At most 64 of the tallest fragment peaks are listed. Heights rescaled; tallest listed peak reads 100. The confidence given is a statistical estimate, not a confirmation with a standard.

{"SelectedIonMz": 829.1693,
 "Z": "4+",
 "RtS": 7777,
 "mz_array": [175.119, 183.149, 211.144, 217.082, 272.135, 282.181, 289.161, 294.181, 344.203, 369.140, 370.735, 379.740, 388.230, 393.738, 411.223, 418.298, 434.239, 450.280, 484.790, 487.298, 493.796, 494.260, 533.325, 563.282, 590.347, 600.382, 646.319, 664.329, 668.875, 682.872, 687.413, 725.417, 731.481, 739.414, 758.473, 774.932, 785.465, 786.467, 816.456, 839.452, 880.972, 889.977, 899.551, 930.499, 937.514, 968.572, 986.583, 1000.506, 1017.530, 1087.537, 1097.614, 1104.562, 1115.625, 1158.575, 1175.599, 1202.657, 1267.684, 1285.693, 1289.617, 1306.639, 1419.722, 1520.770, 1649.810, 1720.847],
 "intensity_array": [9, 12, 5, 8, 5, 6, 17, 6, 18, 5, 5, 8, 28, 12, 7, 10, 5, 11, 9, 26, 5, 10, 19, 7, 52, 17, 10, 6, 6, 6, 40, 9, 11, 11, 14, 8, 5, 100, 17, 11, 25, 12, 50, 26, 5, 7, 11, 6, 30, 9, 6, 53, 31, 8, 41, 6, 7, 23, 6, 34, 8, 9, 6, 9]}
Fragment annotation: [(175.119, "y1 +R"), (289.161, "y2 +N"), (388.230, "y3 +V"), (487.298, "y4 +V"), (600.382, "y5 +L"), (816.456, "y7 +ES"), (930.499, "y8 +N"), (1017.530, "y9 +S"), (1104.562, "y10 +S"), (1175.599, "y11 +A"), (1306.639, "y12 +M"), (1419.722, "y13 +I"), (1520.770, "y14 +T"), (1649.810, "y15 +E"), (1720.847, "y16 +A"), (418.298, "b1 +[TMTpro]-I"), (533.325, "b2 +D"), (590.347, "b3 +G"), (786.467, "b5 +PV"), (899.551, "b6 +I"), (986.583, "b7 +S"), (1115.625, "b8 +E"), (1202.657, "b9 +S"), (272.135, "y2-17"), (1000.506, "y9-17"), (1087.537, "y10-17"), (1158.575, "y11-17"), (1289.617, "y12-17"), (968.572, "b7-18"), (1097.614, "b8-18"), (1285.693, "b10-98"), (758.473, "a5"), (183.149, "int PI-28"), (211.144, "int PI"), (217.082, "int SE"), (282.181, "int PIA"), (411.223, "int PIAE")]
Candidates, best first:
#1 [TMTpro]-IDGPVISEST[Phospho]PIAETIMASSNESLVVNR: fairly high, 95%
#2 [TMTpro]-IDGPVISES[Phospho]TPIAETIMASSNESLVVNR: very low, 5%
Modified residues: a TMTpro tag on the N-terminus and phosphorylation on T10
Elemental formula: C132[13C]7H235N34[15N]2O52PS
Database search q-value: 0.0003
Precursor neutral mass: 3312.648 Da
Residues whose order the peaks leave open: P4-V5, T10-I12, E22-S23

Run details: The sample material stems from Homo sapiens. Experimental condition: extract: phosphopeptide enrichment (Fe-NTA). Proteins were subjected to digestion with trypsin. Acquisition: HCD on Orbitrap Fusion Lumos.